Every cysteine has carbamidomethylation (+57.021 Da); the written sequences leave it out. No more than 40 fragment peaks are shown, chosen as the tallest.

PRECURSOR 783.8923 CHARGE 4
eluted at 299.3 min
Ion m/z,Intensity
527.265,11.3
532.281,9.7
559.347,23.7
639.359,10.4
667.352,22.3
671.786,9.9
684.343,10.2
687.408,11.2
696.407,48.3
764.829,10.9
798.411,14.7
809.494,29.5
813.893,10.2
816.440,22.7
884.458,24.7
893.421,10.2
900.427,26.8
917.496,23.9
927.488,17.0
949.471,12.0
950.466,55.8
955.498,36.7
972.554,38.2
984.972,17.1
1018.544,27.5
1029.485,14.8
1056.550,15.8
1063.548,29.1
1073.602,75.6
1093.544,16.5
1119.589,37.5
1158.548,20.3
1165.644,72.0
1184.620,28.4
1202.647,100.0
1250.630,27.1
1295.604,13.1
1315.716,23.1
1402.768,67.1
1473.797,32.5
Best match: LPAMGGIPHDTYGM[Oxidation]TTASIETYIHGILEK
Conf.: leaning, 80%
Runners-up: LPAM[Oxidation]GGIPHDTYGMTTASIETYIHGILEK - doubtful, 10%
Positional isomers that this scan does not fully resolve.
Fragment assignments under the best match: 559.347 -> y(5); 696.407 -> y(6); 809.494 -> y(7); 972.554 -> y(8); 1073.602 -> y(9); 1202.647 -> y(10); 1315.716 -> y(11); 1402.768 -> y(12); 1473.797 -> y(13); 527.265 -> b(6); 1184.620 -> y(10)-H2O

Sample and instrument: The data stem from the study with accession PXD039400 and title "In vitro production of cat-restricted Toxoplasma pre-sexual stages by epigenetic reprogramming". Species in the dataset: Homo sapiens and Toxoplasma gondii RH. The peptides come from proteins digested with trypsin. What were the spectra measured on? Q Exactive HF.